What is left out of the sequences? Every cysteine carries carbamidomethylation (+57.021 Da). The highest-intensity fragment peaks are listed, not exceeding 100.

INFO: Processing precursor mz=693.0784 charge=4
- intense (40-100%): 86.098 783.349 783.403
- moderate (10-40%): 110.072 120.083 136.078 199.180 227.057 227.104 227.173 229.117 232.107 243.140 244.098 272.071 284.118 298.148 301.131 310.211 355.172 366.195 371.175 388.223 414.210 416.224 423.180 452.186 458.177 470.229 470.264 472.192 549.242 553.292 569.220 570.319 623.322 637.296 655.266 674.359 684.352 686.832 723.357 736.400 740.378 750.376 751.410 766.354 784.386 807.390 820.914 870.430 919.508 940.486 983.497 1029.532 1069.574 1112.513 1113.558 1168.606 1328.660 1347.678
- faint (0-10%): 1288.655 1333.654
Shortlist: {"LLTCYVQDYLECVESLPHDMQR": "90%"}
Formula: C119H185N31O39S3 | Calculated monoisotopic mass: 2768.2608 Da | Bonds covered: 5 of 21 | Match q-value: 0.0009 | Taxon: Homo sapiens | Precursor neutral mass: 2768.284 Da | Residues whose order the peaks leave open: T3-V6, Q7-V13, E14-L16, P17-H18, D19-R22
What each peak is:
imm L/I: 86.10
imm H: 110.07
imm Y: 136.08
a2: 199.18
b2: 227.17
b3-H2O: 310.21
y4: 549.24
b6: 750.38
y6: 783.35
y9: 1112.51

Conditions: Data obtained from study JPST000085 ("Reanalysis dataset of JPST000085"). Sample from Homo sapiens. Recorded for this sample: strain: 585A1 induced pluripotent stem cell line; material: cells. The sample was digested using trypsin. MS instrument: TripleTOF 5600.